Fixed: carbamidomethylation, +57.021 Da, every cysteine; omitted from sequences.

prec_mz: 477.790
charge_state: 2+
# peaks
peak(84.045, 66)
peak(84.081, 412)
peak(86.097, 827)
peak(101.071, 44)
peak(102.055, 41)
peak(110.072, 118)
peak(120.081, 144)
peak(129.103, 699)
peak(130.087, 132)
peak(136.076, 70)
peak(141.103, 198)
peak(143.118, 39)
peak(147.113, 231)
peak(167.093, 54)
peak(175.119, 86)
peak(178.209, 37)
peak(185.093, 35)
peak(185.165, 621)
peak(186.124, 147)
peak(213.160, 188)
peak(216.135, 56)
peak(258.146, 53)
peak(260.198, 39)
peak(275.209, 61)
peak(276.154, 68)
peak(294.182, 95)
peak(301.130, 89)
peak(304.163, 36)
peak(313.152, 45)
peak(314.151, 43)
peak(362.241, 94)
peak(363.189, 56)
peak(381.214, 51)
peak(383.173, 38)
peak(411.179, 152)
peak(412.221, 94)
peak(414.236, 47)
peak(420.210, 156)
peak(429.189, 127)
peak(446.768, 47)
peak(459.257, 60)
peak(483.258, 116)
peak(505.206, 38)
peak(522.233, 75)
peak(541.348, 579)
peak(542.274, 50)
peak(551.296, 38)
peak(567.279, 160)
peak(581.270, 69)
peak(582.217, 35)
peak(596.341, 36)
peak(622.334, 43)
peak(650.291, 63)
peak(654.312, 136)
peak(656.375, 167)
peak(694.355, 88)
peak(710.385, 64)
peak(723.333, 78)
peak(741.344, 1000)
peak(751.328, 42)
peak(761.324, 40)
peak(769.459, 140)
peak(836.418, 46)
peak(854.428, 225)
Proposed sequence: no reliable match
Observed mass: 953.565 Da

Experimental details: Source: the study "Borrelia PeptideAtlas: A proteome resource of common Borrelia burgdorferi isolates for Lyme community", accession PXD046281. The sample analysed here came from Borreliella burgdorferi. Sample conditions: run type: fraction series; strain: B31-5A4; extract: total proteome, high pH reversed-phase fractionation; fraction: fraction 1.